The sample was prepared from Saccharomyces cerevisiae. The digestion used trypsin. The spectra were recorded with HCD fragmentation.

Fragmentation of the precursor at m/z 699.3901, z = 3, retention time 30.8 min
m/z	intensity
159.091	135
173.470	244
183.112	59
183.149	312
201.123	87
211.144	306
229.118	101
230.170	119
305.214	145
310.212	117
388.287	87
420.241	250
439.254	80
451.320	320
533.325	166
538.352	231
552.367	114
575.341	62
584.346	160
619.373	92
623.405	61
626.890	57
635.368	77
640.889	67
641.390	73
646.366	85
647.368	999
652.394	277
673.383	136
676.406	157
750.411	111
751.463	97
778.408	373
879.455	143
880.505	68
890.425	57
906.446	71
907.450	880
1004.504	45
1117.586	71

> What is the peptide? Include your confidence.
(+304.21)-DLNMEPLVEVNSK(+304.21)
Confidence in the match: near certain, 99%

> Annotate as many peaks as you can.
451.320 (y1+) | 538.352 (y2+) | 652.394 (y3+) | 751.463 (y4+) | 880.505 (y5+) | 420.241 (b1+) | 533.325 (b2+) | 647.368 (b3+) | 778.408 (b4+) | 907.450 (b5+) | 1004.504 (b6+) | 1117.586 (b7+) | 635.368 (y3-NH3+) | 890.425 (b5-NH3+) | 619.373 (a3+) | 750.411 (a4+) | 879.455 (a5+) | 183.149 (internal PL-CO) | 201.123 (internal VE-CO) | 211.144 (internal PL) | 229.118 (internal VE) | 310.212 (internal PLV) | 439.254 (internal EPLV) | 305.214 (cleaved tag)

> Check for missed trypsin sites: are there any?
Missed sites: 0.

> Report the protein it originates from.
Multifunctional tryptophan biosynthesis protein (TRP3, P00937), residues 384 to 396.